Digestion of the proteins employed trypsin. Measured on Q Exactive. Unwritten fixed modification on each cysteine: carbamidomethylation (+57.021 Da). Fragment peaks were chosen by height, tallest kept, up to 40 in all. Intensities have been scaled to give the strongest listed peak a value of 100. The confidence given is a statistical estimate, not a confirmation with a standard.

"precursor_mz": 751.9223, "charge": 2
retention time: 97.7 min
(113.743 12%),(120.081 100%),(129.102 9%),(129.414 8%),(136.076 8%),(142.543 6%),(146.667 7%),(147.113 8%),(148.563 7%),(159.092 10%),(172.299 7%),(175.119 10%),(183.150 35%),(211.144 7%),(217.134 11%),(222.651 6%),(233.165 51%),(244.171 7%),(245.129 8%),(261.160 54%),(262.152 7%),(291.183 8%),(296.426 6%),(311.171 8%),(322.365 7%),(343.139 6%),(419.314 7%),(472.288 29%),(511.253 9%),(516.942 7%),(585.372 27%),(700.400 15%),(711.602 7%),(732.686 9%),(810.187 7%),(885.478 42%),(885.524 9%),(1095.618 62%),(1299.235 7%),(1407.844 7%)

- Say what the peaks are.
  y1 +R 175.119, y2 +S 262.152, y4 +PI 472.288, y5 +L 585.372, y6 +D 700.400, y8 +GQ 885.478, y10 +PL 1095.618, b2 +LF 261.160, a2 233.165, internal PL-CO 183.150, internal PL 211.144, internal FP-CO 217.134, internal FP 245.129, internal PLGQD 511.253, Imm-F 120.081

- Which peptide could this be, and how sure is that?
  LFFPLGQDLPISR (prob. 0.99)

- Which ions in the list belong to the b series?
  b2.